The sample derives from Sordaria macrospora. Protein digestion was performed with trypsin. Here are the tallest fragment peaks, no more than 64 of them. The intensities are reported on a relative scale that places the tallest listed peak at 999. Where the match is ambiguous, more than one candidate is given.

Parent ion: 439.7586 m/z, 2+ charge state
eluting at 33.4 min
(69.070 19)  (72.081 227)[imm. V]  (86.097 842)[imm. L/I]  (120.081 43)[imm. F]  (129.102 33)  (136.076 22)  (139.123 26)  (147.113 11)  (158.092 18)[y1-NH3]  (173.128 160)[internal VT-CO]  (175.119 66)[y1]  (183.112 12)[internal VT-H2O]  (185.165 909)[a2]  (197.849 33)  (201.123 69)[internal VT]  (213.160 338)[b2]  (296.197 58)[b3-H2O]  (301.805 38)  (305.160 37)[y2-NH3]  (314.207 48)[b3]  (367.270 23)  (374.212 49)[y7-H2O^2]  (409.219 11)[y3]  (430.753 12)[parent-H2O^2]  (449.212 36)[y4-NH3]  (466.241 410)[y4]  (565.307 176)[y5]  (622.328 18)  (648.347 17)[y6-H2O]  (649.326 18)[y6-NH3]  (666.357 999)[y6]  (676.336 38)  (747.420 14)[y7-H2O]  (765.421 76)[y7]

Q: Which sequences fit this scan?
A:
  IVTVGSFR, probability 0.99

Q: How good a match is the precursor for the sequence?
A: The computed m/z is 439.7584; the error is therefore +0.6 ppm.

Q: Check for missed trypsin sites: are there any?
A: The peptide contains none.

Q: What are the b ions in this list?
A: b2 and b3.

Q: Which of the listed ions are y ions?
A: y1, y3, y4, y5, y6 and y7.